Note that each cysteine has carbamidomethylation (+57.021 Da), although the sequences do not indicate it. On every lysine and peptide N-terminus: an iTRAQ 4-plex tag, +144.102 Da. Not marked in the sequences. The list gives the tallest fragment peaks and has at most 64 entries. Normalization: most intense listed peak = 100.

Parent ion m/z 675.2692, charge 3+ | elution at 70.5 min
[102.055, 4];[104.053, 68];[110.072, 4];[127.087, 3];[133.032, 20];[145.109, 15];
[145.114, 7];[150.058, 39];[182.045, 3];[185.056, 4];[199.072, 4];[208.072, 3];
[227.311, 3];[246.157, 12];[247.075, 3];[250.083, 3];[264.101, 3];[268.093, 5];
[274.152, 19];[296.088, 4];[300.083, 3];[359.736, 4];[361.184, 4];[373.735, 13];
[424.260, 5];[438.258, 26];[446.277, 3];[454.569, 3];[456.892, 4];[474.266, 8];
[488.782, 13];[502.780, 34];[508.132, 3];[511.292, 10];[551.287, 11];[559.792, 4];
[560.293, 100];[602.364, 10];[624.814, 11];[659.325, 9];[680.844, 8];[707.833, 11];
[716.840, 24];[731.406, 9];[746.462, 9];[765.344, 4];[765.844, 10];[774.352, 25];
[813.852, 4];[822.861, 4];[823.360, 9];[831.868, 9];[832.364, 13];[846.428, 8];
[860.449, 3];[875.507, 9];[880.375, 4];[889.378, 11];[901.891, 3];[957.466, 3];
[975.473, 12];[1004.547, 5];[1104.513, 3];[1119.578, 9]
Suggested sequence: ESLKEEDES(+79.97)DDDNM
Estimated probability: 99%
Modified residues: phosphorylation on S9 | Chemical formula: C71[13C]6H123N18[15N]2O39PS | Precursor mass error: +0.1 ppm | Share of listed intensity explained: 69% | Bond coverage: 10 of 13 | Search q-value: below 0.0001 | Measured neutral mass: 2022.786 Da | Residues whose order the peaks leave open: S9-D12
Assigned peaks: 102.055 -> E immonium, 104.053 -> M immonium, 145.109 -> intact tag, 150.058 -> y1, 246.157 -> a1, 247.075 -> y2-NH3, 264.101 -> y2, 274.152 -> b1, 361.184 -> b2, 373.735 -> b4++, 438.258 -> b5++, 446.277 -> a3, 474.266 -> b3, 502.780 -> b6++, 551.287 -> b7-H2O++, 560.293 -> b7++, 602.364 -> SLKE internal, 624.814 -> b8++, 659.325 -> b9-H3PO4++, 716.840 -> b10-H3PO4++, 746.462 -> b4, 774.352 -> b11-H3PO4++, 831.868 -> b12-H3PO4++, 832.364 -> b12-H3PO4++ 13C, 875.507 -> b5, 1004.547 -> b6, 1119.578 -> b7

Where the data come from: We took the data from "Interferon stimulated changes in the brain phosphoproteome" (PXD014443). The sample is from Mus musculus. Experimental condition: material: primary astrocytes; extract: singly phosphorylated peptides; fraction: 2. The digest was prepared with trypsin. The instrument in this experiment was Q Exactive.